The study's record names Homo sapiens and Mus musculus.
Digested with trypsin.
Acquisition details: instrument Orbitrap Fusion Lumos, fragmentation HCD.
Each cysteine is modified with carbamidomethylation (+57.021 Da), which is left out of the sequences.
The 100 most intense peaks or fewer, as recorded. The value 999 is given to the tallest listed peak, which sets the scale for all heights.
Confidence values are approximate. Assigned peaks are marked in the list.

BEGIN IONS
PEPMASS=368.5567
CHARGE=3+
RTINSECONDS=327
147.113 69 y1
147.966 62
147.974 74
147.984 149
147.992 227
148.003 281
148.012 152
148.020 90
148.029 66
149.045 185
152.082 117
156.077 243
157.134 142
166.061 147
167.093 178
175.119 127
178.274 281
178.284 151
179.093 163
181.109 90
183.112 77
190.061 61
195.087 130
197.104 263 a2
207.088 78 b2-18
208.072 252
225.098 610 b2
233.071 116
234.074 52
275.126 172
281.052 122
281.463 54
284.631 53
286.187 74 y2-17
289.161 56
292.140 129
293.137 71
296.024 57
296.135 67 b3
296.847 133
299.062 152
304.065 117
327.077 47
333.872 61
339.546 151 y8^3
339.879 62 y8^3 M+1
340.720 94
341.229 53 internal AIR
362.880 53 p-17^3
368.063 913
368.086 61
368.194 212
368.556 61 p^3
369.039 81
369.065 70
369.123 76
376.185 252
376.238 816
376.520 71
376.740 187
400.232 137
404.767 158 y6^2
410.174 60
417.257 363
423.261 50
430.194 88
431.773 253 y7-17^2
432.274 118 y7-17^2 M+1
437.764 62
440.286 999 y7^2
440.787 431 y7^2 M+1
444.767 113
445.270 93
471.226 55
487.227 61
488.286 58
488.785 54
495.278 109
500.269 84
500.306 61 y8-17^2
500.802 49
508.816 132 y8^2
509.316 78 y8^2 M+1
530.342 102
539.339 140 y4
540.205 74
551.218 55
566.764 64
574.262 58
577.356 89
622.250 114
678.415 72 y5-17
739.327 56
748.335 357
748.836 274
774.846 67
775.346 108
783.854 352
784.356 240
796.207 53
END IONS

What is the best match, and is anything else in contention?
1. SHAIRVHRK, 0.99
Apparently also in the isolation window: NDRTSLNRK (3+), giving y3 417.257, b4 487.227, y4 530.342, b5 574.262